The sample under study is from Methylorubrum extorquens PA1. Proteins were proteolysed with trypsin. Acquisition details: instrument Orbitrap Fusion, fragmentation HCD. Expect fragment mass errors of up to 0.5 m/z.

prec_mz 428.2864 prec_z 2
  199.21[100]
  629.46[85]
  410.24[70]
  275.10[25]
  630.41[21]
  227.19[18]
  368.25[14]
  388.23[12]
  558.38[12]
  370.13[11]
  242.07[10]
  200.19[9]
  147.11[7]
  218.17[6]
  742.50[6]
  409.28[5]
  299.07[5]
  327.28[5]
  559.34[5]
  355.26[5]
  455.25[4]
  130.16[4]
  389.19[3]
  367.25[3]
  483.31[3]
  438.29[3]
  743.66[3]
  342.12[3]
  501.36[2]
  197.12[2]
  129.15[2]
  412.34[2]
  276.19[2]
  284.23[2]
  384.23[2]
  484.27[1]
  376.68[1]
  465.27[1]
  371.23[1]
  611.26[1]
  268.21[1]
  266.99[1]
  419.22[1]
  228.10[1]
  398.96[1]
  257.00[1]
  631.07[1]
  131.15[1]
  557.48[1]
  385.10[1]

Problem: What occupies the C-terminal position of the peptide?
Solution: Lysine (K)

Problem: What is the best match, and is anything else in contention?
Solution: {"LIAGLIGAK": "99%"}

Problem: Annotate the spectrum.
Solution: y1 (147.11), y2 (218.17), y3 (275.10), y4 (388.23), y5 (501.36), y6 (558.38), y7 (629.46), y8 (742.50), b2 (227.19), b4 (355.26), y1-18 (129.15), y1-17 (130.16), y5-18 (483.31), a2 (199.21), a4 (327.28), y4+i (389.19), y6+i (559.34), y7+i (630.41), y8+i (743.66)

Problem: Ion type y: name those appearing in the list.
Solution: y1, y2, y3, y4, y5, y6, y7 and y8.

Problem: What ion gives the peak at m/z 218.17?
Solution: That peak, m/z 218.17, is y2: the last 2 residues (AK), charge 1+.

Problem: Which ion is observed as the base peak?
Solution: The identity of the m/z 199.21 peak is a2: the first 2 residues (LI), charge 1+, minus CO.

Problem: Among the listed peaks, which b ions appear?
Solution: b2 and b4.